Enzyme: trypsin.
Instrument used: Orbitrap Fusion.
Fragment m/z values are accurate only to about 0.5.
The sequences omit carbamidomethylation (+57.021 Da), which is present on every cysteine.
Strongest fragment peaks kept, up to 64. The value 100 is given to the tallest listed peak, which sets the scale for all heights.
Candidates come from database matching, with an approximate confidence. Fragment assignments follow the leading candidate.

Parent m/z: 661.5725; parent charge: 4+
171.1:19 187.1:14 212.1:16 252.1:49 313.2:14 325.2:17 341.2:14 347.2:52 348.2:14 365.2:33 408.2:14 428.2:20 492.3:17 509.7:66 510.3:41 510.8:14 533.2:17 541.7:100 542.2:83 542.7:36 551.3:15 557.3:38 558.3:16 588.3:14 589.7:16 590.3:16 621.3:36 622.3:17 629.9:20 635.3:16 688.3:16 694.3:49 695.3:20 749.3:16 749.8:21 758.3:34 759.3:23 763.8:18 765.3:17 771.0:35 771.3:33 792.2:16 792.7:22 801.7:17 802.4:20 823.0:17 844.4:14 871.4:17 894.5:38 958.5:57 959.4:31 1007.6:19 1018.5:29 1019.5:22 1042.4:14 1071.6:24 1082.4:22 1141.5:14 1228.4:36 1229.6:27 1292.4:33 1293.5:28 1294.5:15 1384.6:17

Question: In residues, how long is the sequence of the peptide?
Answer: A total of 23 residues.

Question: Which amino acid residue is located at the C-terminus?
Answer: Residue: arginine (R).

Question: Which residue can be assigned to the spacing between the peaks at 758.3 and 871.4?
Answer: The separation is 113.1, consistent with leucine or isoleucine (L/I) at residue mass 113.1.

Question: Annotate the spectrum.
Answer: y4 at 492.3 | y5 at 621.3 | y6 at 758.3 | y7 at 871.4 | y9 at 1082.4 | y9++ at 541.7 | y13++ at 801.7 | y15++ at 894.5 | y22+++ at 844.4 | b2 at 171.1 | b10 at 1042.4 | b3-H2O at 252.1 | y20+++ or y13-H2O++ at 792.2 | y5 iso1 at 622.3

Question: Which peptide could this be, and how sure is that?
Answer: LGVSVM(ox)RPEGQEFDPNLHEAVM(ox)R
Conf.: high

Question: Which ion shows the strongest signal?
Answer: The peak at m/z 541.7 is the ion y9++, which here means the last 9 residues (PNLHEAVMR), charge 2+.

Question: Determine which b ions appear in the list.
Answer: b2 and b10.

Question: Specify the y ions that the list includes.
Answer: y4, y5, y6, y7, y9, y13, y15 and y22.

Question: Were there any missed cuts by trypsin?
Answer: No site was missed.